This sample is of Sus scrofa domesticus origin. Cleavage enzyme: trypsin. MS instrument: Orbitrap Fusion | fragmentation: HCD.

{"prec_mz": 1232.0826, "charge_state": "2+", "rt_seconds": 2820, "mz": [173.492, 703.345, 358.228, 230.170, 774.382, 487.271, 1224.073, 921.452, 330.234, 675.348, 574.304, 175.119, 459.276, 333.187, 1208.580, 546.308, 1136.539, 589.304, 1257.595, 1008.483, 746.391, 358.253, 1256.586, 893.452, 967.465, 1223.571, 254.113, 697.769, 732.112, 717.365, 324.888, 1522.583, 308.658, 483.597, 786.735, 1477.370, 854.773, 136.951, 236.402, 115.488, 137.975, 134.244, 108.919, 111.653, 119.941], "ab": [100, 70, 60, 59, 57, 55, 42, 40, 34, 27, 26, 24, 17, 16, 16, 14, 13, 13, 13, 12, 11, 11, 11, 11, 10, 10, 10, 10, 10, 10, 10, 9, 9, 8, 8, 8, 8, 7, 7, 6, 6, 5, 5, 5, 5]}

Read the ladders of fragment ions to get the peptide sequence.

The precursor has m/z 1232.0826 and charge 2+, which gives a neutral mass of 2462.151 Da.

Reading the y ions from the C-terminus, with water plus a proton (19.018) as the start:
y1 175.119: +156.101 = R
y3 333.187: +158.068 = perhaps A + S, or G + T (order unknown)
y5 589.304: +256.117 = a mass that would fit Q + Q
y6 717.365: +128.061 = Q
y8 967.465: +250.100 = perhaps S + Y (order unknown)
y? 1256.586: +289.121 = residues not identified by this step
End of the y ladder to MH+: 1206.57 = residues not identified by this step

b series | from N-terminus | start H+ (1.007):
b1 358.228: +357.221 = Q with the terminal +229.16
b2 487.271: +129.043 = E
b3 574.304: +87.033 = S
b4 703.345: +129.041 = E
b5 774.382: +71.037 = A
b6 921.452: +147.070 = F
b7 1008.483: +87.031 = S
b8 1136.539: +128.056 = Q

Given the precursor mass, the b ion at 1136.539 and the y ion at 1256.586 break bonds that are 71.04 apart: A

Putting the steps together: (tmt)-QESEAFSQA[gap 289.121][gap 250.100]Q[gap 256.117][gap 158.068]R. This is not a full sequence.

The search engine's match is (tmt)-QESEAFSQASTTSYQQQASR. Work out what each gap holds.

289.121 = STT (calculated 289.127)
250.100 = SY (calculated 250.095)
256.117 = QQ (calculated 256.117)
158.068 = AS (calculated 158.069)
Total: 2462.151 Da calculated, 2462.151 Da from the precursor.

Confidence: almost certain, 99%
Annotated peaks:
| m/z | ion |
|---|---|
| 175.119 | y1 |
| 333.187 | y3 |
| 589.304 | y5 |
| 717.365 | y6 |
| 967.465 | y8 |
| 1256.586 | y11 |
| 358.228 | b1 |
| 487.271 | b2 |
| 574.304 | b3 |
| 703.345 | b4 |
| 774.382 | b5 |
| 921.452 | b6 |
| 1008.483 | b7 |
| 1136.539 | b8 |
| 330.234 | a1 |
| 459.276 | a2 |
| 546.308 | a3 |
| 675.348 | a4 |
| 746.391 | a5 |
| 893.452 | a6 |
| 1223.571 | precursor-NH3++ |
| 230.170 | cleaved tag |
| 1257.595 | y11 isotope |